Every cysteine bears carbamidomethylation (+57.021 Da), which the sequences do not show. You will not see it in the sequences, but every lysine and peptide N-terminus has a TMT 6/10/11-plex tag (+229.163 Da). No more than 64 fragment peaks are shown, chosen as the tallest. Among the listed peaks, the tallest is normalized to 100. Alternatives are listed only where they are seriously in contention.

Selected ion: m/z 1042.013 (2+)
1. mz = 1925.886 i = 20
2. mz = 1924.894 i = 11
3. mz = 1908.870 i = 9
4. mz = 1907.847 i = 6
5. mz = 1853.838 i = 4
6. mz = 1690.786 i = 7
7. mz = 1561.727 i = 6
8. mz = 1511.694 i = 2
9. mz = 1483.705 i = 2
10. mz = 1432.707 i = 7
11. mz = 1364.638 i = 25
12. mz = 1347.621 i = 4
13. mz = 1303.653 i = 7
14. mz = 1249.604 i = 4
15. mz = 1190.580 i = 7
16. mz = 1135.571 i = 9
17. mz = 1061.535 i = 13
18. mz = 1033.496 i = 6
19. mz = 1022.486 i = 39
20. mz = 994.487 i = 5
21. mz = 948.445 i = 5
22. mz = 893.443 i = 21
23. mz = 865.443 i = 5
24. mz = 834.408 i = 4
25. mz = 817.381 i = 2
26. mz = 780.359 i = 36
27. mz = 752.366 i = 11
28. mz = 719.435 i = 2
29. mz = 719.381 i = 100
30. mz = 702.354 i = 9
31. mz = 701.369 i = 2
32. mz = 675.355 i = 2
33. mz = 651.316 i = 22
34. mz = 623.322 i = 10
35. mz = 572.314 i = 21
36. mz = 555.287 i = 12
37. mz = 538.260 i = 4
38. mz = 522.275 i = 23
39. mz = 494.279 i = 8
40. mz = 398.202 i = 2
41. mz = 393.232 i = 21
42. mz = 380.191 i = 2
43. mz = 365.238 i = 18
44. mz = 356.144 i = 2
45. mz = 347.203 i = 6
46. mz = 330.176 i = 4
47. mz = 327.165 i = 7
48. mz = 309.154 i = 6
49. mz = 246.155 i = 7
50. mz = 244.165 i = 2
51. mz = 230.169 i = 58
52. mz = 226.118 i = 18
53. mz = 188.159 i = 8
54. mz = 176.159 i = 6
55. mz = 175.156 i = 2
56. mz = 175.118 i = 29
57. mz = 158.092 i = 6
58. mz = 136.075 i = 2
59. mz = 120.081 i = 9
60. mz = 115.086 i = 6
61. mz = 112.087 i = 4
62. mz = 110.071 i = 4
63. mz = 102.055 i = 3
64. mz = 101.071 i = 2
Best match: YEEELEINDFPQTAR
Estimated probability: 0.99
Modifications: only the fixed ones | Calculated monoisotopic mass: 2082.0109 Da | Explained intensity: 87% | Protein: Probable ATP-dependent RNA helicase DDX46 (DDX46, Q7L014) | Organism: Homo sapiens | Neutral mass: 2082.011 Da | Residues whose order the peaks leave open: P11-Q12
Peak identities:
y6: 719.381
intact tag: 230.169
b6: 1022.486
b4: 780.359
y1: 175.118
b9: 1364.638
b2: 522.275
b3: 651.316
b5: 893.443
y5: 572.314
b1: 393.232
int(PQ): 226.118
a1: 365.238
y9: 1061.535
y5-NH3: 555.287
a4: 752.366
a3: 623.322
imm. F: 120.081
b7: 1135.571
y6-NH3: 702.354
a2: 494.279
y11: 1303.653
y12: 1432.707
y10: 1190.580
y2: 246.155
y14: 1690.786
int(PQT): 327.165
int(PQT-H2O): 309.154
y1-NH3: 158.092
y3: 347.203
precursor-NH3(2+): 1033.496
y8: 948.445
a6: 994.487
a5: 865.443
imm. R-NH3: 112.087
b8: 1249.604
y7: 834.408
y3-NH3: 330.176
b9-NH3: 1347.621
imm. E: 102.055
imm. Q: 101.071
int(PQTA): 398.202
y7-NH3: 817.381
b10: 1511.694
imm. Y: 136.075
a10: 1483.705
y6-H2O: 701.369

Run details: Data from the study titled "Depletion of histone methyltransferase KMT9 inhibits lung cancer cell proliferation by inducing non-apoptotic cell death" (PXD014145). The sample analysed here came from Homo sapiens. Conditions of this sample: strain: A549; material: cells; time: 3 days after transfection; medium: DMEM with 10% fetal calf serum; mixed conditions: siControl and siKMT9alpha knock-down, 4 replicates each. Proteins were cut into peptides with trypsin. Fragmentation: HCD; instrument: Q Exactive.